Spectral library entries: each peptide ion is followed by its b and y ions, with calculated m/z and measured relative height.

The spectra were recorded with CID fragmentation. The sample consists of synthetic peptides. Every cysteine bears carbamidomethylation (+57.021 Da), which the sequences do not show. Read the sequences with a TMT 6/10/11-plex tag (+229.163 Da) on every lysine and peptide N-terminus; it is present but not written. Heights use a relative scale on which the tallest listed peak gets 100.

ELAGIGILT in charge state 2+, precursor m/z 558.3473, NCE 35
233.150:27% y(2)
403.255:10% y(4)
472.297:3% b(2)
516.339:27% y(5)
543.334:10% b(3)
573.361:3% y(6)
713.440:27% b(5)
770.461:17% b(6)
883.545:100% b(7)

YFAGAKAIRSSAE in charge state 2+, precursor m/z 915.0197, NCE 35
540.302:3% b(2)
549.263:6% y(5)
668.361:6% b(4)
718.907:6% y(12)++
733.384:18% y(7)
841.493:100% b(12)++
1096.656:15% b(6)
1218.700:3% y(10)
1289.737:3% y(11)
1436.878:3% b(9)

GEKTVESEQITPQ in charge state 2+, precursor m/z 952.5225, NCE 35
345.177:2% y(3)
551.829:3% b(6)++
595.345:1% b(7)++
659.866:6% b(8)++
715.362:1% y(6)
723.896:34% b(9)++
780.438:47% b(10)++
809.430:24% y(12)++
830.962:100% b(11)++
874.540:1% b(4)
879.488:5% b(12)++
973.608:1% b(5)
1102.651:3% b(6)
1318.725:3% b(8)
1446.784:2% b(9)
1559.868:5% b(10)
1660.916:10% b(11)